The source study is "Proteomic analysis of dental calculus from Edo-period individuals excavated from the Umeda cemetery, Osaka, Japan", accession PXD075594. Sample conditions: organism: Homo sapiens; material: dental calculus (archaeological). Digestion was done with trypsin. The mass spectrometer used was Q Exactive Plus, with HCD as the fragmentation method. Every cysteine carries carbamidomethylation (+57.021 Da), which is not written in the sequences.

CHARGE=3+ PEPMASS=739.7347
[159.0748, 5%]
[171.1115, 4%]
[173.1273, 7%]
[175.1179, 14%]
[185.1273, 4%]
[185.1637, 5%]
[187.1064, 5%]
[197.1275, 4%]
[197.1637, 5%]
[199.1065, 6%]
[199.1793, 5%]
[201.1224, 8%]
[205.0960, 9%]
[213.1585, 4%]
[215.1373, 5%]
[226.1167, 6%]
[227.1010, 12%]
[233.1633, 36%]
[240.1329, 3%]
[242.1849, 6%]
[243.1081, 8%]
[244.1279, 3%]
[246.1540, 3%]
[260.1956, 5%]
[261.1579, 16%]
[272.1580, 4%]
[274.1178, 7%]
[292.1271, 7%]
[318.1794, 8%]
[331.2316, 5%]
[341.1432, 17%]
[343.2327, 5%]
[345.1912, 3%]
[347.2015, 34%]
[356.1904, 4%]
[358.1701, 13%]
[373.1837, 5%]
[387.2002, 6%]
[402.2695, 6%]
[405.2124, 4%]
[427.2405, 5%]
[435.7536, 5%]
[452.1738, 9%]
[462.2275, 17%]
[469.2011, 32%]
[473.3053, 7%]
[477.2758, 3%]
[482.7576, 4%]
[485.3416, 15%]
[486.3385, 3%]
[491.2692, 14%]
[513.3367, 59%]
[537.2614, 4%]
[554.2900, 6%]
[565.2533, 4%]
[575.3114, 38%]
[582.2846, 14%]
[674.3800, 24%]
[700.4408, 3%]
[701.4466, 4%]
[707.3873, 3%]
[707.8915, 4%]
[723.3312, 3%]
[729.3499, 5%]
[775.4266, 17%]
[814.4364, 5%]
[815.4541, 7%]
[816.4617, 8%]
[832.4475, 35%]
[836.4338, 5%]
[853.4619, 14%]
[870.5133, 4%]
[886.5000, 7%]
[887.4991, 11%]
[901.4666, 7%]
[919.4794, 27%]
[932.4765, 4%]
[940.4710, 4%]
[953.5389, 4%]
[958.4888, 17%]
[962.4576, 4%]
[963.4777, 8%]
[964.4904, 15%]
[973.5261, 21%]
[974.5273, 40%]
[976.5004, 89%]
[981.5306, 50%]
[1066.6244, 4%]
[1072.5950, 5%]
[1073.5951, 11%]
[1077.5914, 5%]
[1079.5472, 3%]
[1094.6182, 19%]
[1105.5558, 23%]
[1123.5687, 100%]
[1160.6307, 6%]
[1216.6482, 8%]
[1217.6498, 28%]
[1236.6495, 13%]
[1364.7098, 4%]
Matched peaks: 1123.5687 -> y11 | 976.5004 -> y10 | 513.3367 -> b5 | 981.5306 -> b9 | 575.3114 -> y5 | 233.1633 -> internal-IF-CO | 832.4475 -> y8 | 347.2015 -> y3 | 469.2011 -> internal-PENQ | 919.4794 -> y9 | 674.3800 -> y6 | 1105.5558 -> y11-H2O | 1094.6182 -> b10 | 462.2275 -> y4 | 775.4266 -> y7 | 958.4888 -> y10-H2O | 341.1432 -> internal-PEN | 261.1579 -> internal-IF | 485.3416 -> a5 | 491.2692 -> b9^2 | 582.2846 -> internal-PENQI | 175.1179 -> y1 | 1236.6495 -> y12 | 227.1010 -> internal-PE | 205.0960 -> internal-FG | 201.1224 -> internal-TV | 243.1081 -> internal-NQ | 318.1794 -> internal-IFG | 292.1271 -> internal-FGS | 274.1178 -> internal-FGS-H2O | 173.1273 -> internal-TV-CO | 901.4666 -> y9-H2O | 199.1065 -> internal-PE-CO | 242.1849 -> b2 | 343.2327 -> b3 | 1077.5914 -> b10-NH3 | 185.1637 -> internal-VL-CO | 729.3499 -> internal-PENQIF | 215.1373 -> internal-IT | 427.2405 -> b8^2 | 159.0748 -> internal-TG | 814.4364 -> y8-H2O | 1364.7098 -> y13 | 272.1580 -> internal-ITG | 482.7576 -> b9-NH3^2 | 953.5389 -> a9 | 171.1115 -> internal-GL | 197.1275 -> internal-IT-H2O | 405.2124 -> internal-IFGS | 356.1904 -> internal-NQI | 213.1585 -> internal-VL | 1066.6244 -> a10 | 246.1540 -> y2
Peptide: KITGLPENQIFGSGTVLDTAR [high]
Modified residues: none
Theoretical neutral mass: 2216.1801 Da
Share of listed intensity explained: 72%
Measured neutral mass: 2216.182 Da
Residues whose order the peaks leave open: K1-I2, G4-L5, P6-N8